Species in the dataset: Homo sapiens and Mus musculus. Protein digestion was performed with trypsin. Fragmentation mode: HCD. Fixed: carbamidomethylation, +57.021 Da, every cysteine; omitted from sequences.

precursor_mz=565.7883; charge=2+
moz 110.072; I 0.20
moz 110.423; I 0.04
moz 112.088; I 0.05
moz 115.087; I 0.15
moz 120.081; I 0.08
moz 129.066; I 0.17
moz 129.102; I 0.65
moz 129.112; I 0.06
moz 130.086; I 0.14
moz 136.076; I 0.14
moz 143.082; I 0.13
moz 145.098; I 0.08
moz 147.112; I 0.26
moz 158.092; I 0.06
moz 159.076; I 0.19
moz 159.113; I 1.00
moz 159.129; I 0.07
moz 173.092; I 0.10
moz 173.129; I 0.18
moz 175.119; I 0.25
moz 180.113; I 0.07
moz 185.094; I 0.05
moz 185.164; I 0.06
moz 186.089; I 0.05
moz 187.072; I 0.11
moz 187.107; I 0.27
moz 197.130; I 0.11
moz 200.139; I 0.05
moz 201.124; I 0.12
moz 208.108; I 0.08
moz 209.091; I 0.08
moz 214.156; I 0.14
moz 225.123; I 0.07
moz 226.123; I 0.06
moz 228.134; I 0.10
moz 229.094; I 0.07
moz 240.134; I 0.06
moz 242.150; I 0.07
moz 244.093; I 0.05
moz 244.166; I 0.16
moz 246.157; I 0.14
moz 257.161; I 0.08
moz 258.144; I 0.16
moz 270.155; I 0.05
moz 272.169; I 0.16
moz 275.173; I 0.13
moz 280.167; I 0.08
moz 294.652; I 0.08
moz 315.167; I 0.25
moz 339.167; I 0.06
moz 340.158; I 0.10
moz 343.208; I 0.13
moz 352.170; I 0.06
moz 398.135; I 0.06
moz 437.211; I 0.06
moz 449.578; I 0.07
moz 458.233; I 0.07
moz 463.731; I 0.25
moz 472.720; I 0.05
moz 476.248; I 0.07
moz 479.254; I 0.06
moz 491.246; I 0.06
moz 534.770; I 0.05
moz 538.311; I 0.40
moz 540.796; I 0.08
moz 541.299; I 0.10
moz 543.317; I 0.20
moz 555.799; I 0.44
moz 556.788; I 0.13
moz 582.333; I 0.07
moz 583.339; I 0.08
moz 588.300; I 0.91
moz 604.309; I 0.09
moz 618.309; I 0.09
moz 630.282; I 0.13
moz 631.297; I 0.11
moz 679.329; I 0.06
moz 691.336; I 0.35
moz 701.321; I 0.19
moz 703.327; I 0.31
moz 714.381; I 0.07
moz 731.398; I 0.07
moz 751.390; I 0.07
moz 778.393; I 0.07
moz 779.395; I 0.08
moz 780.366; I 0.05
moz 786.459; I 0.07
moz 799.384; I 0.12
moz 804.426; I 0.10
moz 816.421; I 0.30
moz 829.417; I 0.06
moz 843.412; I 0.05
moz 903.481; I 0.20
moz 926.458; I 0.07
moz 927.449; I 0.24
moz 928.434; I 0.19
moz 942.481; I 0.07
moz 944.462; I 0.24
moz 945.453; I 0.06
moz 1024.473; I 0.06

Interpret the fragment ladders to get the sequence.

With m/z 565.7883 and charge 2+, the precursor has a neutral mass of 1129.562 Da.

y ladder, read from the C-terminal end, beginning with water plus a proton (19.018):
y1 147.112: +128.094 = K
y2 275.173: +128.061 = Q
y4 491.246: +216.073 = a gap consistent with D + T, or E + S
y5 588.300: +97.054 = P
y6 703.327: +115.027 = D
y7 816.421: +113.094 = L/I
y8 944.462: +128.041 = Q
From the final y ion to the full peptide (MH+): 186.11 = a gap consistent with S + V

b ions in order from the N-terminus, measured from a proton (1.007):
b2 187.107: +186.100 = a gap consistent with S + V
b3 315.167: +128.060 = Q

Combined: [gap 186.100]QLDP[gap 216.073]QK. These steps give only the mass of each gap. Read L as L or I.

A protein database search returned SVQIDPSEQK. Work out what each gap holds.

The gap of 186.100 is SV, calculated 186.100.
The gap of 216.073 is SE, calculated 216.075.
The whole peptide comes to 1129.562 Da, against 1129.562 measured.

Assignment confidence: 0.99
Peaks accounted for:
mz,ion
147.11,y1
275.17,y2
491.25,y4
588.30,y5
294.65,y5++
703.33,y6
352.17,y6++
816.42,y7
944.46,y8
187.11,b2
315.17,b3
129.10,y1-H2O
130.09,y1-NH3
257.16,y2-H2O
258.14,y2-NH3
799.38,y7-NH3
926.46,y8-H2O
927.45,y8-NH3
463.73,y8-H2O++
159.11,a2
556.79,prec-H2O++